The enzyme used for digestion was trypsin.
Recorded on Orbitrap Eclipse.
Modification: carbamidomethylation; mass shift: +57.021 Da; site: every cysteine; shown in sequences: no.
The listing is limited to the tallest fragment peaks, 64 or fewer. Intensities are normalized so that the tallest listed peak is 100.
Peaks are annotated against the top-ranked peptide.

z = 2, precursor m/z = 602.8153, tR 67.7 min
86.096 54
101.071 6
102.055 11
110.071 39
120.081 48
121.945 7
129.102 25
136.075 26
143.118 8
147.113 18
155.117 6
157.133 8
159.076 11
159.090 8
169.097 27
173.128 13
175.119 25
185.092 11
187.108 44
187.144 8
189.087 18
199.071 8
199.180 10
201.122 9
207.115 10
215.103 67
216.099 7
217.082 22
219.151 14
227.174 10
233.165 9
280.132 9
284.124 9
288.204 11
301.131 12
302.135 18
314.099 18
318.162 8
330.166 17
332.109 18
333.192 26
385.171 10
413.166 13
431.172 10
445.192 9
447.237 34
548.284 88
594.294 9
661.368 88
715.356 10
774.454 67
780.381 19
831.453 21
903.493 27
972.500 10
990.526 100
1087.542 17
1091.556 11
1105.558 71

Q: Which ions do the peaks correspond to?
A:
147.113  y(1)
333.192  y(2)
447.237  y(3)
548.284  y(4)
661.368  y(5)
774.454  y(6)
903.493  y(7)
990.526  y(8)
1105.558  y(9)
215.103  b(2)
302.135  b(3)
431.172  b(4)
129.102  y(1)-H2O
1087.542  y(9)-H2O
284.124  b(3)-H2O
413.166  b(4)-H2O
187.108  a(2)
594.294  precursor-NH3++
189.087  int SE-CO
199.071  int SE-H2O
199.180  int LL-CO
216.099  int TN
217.082  int SE
227.174  int LL
301.131  int NW
314.099  int DSE-H2O
330.166  int SEL
332.109  int DSE
445.192  int DSEL
86.096  imm(L/I)
102.055  imm(E)
159.090  imm(W)

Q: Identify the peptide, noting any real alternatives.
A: VDSELLTNWK
Certainty: 0.99

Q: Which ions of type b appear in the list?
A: b2, b3 and b4.